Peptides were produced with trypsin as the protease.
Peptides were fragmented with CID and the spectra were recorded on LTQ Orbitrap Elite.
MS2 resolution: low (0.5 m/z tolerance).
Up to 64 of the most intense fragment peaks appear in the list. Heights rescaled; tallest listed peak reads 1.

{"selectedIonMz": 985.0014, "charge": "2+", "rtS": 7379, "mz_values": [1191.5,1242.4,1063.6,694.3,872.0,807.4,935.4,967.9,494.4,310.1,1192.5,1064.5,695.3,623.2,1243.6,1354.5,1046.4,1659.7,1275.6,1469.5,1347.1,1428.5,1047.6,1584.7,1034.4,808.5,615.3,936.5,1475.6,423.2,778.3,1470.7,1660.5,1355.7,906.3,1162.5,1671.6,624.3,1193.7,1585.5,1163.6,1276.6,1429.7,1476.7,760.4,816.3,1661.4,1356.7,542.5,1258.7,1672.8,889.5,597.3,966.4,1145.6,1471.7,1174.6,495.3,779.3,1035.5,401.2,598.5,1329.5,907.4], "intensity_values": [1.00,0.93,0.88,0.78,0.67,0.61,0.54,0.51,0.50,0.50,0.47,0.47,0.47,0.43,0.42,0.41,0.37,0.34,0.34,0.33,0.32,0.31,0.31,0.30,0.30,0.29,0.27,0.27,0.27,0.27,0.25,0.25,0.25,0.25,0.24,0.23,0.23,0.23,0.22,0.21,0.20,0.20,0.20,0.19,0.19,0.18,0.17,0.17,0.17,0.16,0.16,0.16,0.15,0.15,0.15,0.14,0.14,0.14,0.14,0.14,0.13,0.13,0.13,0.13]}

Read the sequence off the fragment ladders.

The precursor at m/z 985.0014, charge 2+, has a neutral mass of 1967.988 Da.

Here is the y series, read from the C-terminus and starting from water plus a proton (19.018):
y2 310.1: +291.1 = a gap that could be C(+57.02) + M, or K/Q + Y
y3 423.2: +113.1 = L/I
y4 494.4: +71.2 = A
y5 623.2: +128.8 = E
y6 694.3: +71.1 = A
y7 807.4: +113.1 = L/I
y8 935.4: +128.0 = K/Q
y9 1063.6: +128.2 = K/Q
y10 1191.5: +127.9 = K/Q
y11 1354.5: +163.0 = Y
y12 1469.5: +115.0 = D
y13 1584.7: +115.2 = D
y14 1671.6: +86.9 = S
From: last y ion; to: whole peptide (MH+); difference: 297.4 = a gap that could be C(+57.02) + H

b series, N-terminal residue first, counted from a proton (1.007):
b(n) 615.3: +614.3 = a gap, left open
b(n) 778.3: +163.0 = Y
b(n) 906.3: +128.0 = K/Q
b(n) 1034.4: +128.1 = K/Q
b(n) 1162.5: +128.1 = K/Q
b(n) 1275.6: +113.1 = L/I
b(n) 1475.6: +200.0 = a gap that could be A + E, or L/I + S, or T + V
b(n) 1659.7: +184.1 = a gap that could be A + L/I, or P + S
What remains between the final b ion and the whole peptide (MH+, less water)? 291.3 = a gap that could be C(+57.02) + M, or K/Q + Y

Combined: {297.4}SDDY(K/Q)(K/Q)(K/Q)LAEAL{291.1}. These steps give only the mass of each gap. Each L may be isoleucine.

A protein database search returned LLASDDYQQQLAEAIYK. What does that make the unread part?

The gap of 297.4 is LLA, calculated 297.205.
The gap of 291.1 is YK, calculated 291.158.
The peptide's calculated mass is 1967.984 Da.

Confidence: 0.99
Assigned peaks: {"y10": 1191.5, "y9": 1063.6, "y6": 694.3, "y15^2+": 872.0, "y7": 807.4, "y8": 935.4, "y4": 494.4, "y2": 310.1, "y10 13C": 1192.5, "y9 13C": 1064.5, "y5": 623.2, "y11": 1354.5, "b15": 1659.7, "b11": 1275.6, "y12": 1469.5, "y13": 1584.7, "b9": 1034.4, "y7 13C": 808.5, "b6": 615.3, "y8 13C": 936.5, "b13": 1475.6, "y3": 423.2, "b7": 778.3, "y12 13C": 1470.7, "b15 13C": 1660.5, "b8": 906.3, "b10": 1162.5, "y14": 1671.6, "y5 13C": 624.3, "b10 13C": 1163.6, "b11 13C": 1276.6, "b13 13C": 1476.7, "b7-H2O": 760.4, "y14 13C": 1672.8, "b6-H2O": 597.3, "y4 13C": 495.3, "b7 13C": 779.3, "b9 13C": 1035.5, "b12-NH3": 1329.5, "b8 13C": 907.4}